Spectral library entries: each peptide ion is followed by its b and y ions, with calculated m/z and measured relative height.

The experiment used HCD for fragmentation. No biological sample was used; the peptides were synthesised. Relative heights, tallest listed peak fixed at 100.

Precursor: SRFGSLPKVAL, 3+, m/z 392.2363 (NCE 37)
132.102  30.7 y1
203.139  8.3 y2
244.140  20.7 b2
264.181  17.6 y5++
268.135  5.7 b5++
302.207  3.8 y3
391.209  6.2 b3
430.302  16.0 y4
448.230  22.6 b4
522.303  3.6 b10++
527.355  42.7 y5
535.262  100.0 b5
648.346  24.2 b6

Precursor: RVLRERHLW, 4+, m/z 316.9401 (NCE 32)
205.097  69.8 y1
256.177  34.5 b2
263.185  15.3 b4++
270.840  16.6 b6+++
316.526  47.5 b7+++
327.706  22.4 b5++
354.221  19.9 b8+++
369.261  21.5 b3
405.756  100.0 b6++
474.286  22.8 b7++
654.405  15.1 b5

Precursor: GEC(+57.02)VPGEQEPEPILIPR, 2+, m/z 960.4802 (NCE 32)
175.119  5.4 y1
187.071  15.9 b2
272.172  51.7 y2
347.102  88.1 b3
385.256  16.0 y3
446.170  4.8 b4
467.790  0.8 y8++
498.340  9.7 y4
543.223  2.3 b5
600.245  0.4 b6
611.424  0.7 y5
708.477  29.3 y6
729.287  1.0 b7
737.899  54.4 y13++
787.433  4.2 y14++
837.519  2.6 y7
857.346  1.5 b8
934.572  78.8 y8
986.388  1.7 b9
1063.615  15.9 y9
1191.673  14.4 y10
1212.484  0.6 b11
1320.716  3.5 y11
1377.737  11.4 y12
1474.790  100.0 y13
1573.858  1.8 y14

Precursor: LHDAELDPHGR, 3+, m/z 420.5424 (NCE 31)
175.119  6.5 y1
185.103  28.6 y3++
232.140  26.3 y2
233.630  100.0 y4++
251.150  35.8 b2
283.632  0.6 b5++
291.143  1.5 y5++
347.685  1.2 y6++
366.177  15.2 b3
369.199  54.2 y3
412.206  1.2 y7++
437.214  7.2 b4
447.725  1.6 y8++
466.252  66.9 y4
505.239  1.1 y9++
566.257  20.3 b5
573.768  1.4 y10++
581.279  8.2 y5
679.341  4.1 b6
694.363  5.8 y6
794.368  7.2 b7
823.406  3.2 y7
894.443  0.6 y8
1009.470  1.0 y9

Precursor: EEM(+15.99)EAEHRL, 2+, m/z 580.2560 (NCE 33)
288.203  13.5 y2
425.262  55.4 y3
451.213  23.7 y7++
554.305  52.6 y4
625.342  100.0 y5
754.384  36.2 y6
901.420  16.7 y7

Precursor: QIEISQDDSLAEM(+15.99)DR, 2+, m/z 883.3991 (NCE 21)
175.119  5.9 y1
242.150  31.2 b2
290.146  8.4 y2
371.193  47.6 b3
437.181  20.3 y3
484.277  30.3 b4
566.224  33.0 y4
571.309  11.0 b5
598.248  3.4 y10++
637.261  50.3 y5
641.764  17.3 y11++
698.306  15.5 y12++
699.367  5.5 b6
750.345  14.1 y6
762.828  19.0 y13++
814.394  6.0 b7
819.370  4.2 y14++
837.377  20.8 y7
929.421  5.0 b8
952.404  19.3 y8
1016.453  3.4 b9
1067.431  42.0 y9
1129.537  6.7 b10
1195.490  27.7 y10
1200.574  5.5 b11
1282.522  100.0 y11
1329.617  3.3 b12
1395.606  28.4 y12
1476.652  1.5 b13
1524.648  36.8 y13
1591.679  1.1 b14
1637.732  0.6 y14

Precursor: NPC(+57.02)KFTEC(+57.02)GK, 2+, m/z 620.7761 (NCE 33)
147.113  12.1 y1
204.134  16.6 y2
212.103  6.0 b2
364.165  24.2 y3
372.134  7.8 b3
435.213  1.9 y7++
493.208  8.9 y4
500.229  2.0 b4
515.228  27.2 y8++
563.755  100.0 y9++
594.255  24.2 y5
647.297  2.6 b5
741.324  48.4 y6
748.345  1.0 b6
869.419  28.7 y7
877.387  2.6 b7
1029.449  17.1 y8
1037.418  1.7 b8
1094.439  1.1 b9
1126.502  2.7 y9

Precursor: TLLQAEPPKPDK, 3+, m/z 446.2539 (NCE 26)
147.113  11.2 y1
215.139  67.4 b2
262.140  2.0 y2
328.223  5.5 b3
341.200  28.8 y6++
359.193  14.4 y3
441.240  18.4 y8++
505.269  34.1 y9++
561.811  100.0 y10++
584.340  8.0 y5
618.353  6.8 y11++
681.393  58.3 y6
810.436  7.1 y7
881.473  34.0 y8

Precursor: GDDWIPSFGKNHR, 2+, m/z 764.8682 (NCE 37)
173.056  5.7 b2
175.119  24.7 y1
288.083  15.1 b3
379.706  5.8 y6++
423.222  7.1 y7++
471.749  9.9 y8++
474.162  8.3 b4
611.337  7.0 y5
758.406  6.9 y6
845.438  10.3 y7
942.490  100.0 y8
1055.574  4.5 y9